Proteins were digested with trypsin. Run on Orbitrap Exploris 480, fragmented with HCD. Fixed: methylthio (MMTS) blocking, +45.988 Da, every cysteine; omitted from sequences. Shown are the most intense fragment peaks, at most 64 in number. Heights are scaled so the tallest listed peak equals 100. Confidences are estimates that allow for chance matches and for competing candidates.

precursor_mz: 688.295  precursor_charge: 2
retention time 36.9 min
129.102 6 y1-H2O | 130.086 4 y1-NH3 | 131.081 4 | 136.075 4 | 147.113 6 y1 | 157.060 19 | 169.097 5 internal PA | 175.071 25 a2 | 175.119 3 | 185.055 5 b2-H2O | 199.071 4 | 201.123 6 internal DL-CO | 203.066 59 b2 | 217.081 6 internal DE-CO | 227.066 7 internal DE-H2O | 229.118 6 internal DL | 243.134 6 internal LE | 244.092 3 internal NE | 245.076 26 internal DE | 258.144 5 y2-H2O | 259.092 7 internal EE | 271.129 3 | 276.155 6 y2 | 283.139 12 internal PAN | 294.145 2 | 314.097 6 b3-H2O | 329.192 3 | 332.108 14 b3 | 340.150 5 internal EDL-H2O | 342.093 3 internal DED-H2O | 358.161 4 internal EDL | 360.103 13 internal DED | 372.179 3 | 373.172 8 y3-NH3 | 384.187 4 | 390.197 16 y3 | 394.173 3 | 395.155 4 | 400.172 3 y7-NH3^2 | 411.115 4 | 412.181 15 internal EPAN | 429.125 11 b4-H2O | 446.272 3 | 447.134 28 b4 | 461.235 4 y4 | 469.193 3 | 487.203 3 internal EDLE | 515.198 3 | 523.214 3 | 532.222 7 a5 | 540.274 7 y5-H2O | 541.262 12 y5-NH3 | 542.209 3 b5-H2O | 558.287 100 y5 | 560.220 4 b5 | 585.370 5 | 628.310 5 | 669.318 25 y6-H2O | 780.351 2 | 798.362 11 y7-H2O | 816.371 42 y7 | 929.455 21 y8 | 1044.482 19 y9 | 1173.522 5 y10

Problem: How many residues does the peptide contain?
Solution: 12 residues long.

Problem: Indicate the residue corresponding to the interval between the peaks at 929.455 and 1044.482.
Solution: Peak-to-peak difference 115.027; matches aspartate (D), residue mass 115.027.

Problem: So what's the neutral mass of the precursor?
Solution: Evaluating 2 × (m/z − 1.00728) gives 1374.575 Da.

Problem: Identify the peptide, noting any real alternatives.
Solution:
1) SDEDLEEPANEK (confident, 99%)

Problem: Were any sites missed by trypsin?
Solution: Zero.